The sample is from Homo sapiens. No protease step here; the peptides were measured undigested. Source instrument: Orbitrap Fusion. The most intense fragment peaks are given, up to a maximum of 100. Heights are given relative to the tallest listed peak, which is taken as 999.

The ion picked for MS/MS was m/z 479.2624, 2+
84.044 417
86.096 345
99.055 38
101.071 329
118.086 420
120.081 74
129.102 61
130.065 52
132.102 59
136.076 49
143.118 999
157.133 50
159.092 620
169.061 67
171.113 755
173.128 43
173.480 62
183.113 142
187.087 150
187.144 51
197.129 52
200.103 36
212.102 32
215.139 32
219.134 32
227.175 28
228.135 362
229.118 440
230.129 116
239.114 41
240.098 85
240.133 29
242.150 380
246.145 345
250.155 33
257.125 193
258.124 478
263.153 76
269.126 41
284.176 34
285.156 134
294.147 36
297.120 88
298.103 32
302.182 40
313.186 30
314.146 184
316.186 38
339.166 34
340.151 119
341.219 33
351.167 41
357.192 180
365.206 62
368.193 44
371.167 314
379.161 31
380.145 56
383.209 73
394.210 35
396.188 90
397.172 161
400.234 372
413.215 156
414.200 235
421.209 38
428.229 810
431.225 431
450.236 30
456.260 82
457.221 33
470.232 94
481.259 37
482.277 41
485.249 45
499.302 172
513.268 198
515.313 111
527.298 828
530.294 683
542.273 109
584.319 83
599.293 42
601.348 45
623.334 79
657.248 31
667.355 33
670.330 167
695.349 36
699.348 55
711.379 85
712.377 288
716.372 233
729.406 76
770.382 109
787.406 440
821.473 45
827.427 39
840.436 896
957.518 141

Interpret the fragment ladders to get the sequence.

Precursor (2+) at m/z 479.2624: neutral mass 956.510 Da.

With water plus a proton (19.018) as the starting point, the y ladder from the C-terminus reads:
y1 118.086: +99.068 = V
y2 246.145: +128.059 = Q
y4 431.225: +185.080 = a gap that fits A + N, or G + Q (order open)
y5 530.294: +99.069 = V
y6 716.372: +186.078 = W
y7 787.406: +71.034 = A
Beyond the last y ion, up to the whole peptide (MH+): 170.11 = a gap that fits A + V, or G + L/I (order open)

b ions: N-terminus first, starting mass one proton (1.007):
b2 171.113: +170.106 = a gap that fits A + V, or G + L/I (order open)
b3 242.150: +71.037 = A
b4 428.229: +186.079 = W
b5 527.298: +99.069 = V
b6 584.319: +57.021 = G
b7 712.377: +128.058 = Q
b8 840.436: +128.059 = Q
Beyond the last b ion, up to the whole peptide (MH+, less water): 99.07 = V

From these steps alone: [gap 170.106]AWVGQQV.

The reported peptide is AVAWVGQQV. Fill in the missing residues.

170.106 Da is AV, whose residues add up to 170.106.
Peptide mass: 956.508 Da (calculated).

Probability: 0.99
Peak labels:
84.04	Q-NH3 immonium
101.07	Q immonium
118.09	y1
143.12	a2
159.09	W immonium
171.11	b2
228.14	y2-H2O
229.12	y2-NH3
230.13	int AW-CO
242.15	b3
246.15	y2
257.13	int QQ
258.12	int AW
285.16	int VGQ
314.15	int GQQ
357.19	int VAW
400.23	a4
413.22	y4-H2O
414.20	y4-NH3
428.23	b4
431.23	y4
456.26	int VAWV
499.30	a5
513.27	y5-NH3
527.30	b5
530.29	y5
584.32	b6
695.35	b7-NH3
699.35	y6-NH3
712.38	b7
716.37	y6
770.38	y7-NH3
787.41	y7
840.44	b8
957.52	precursor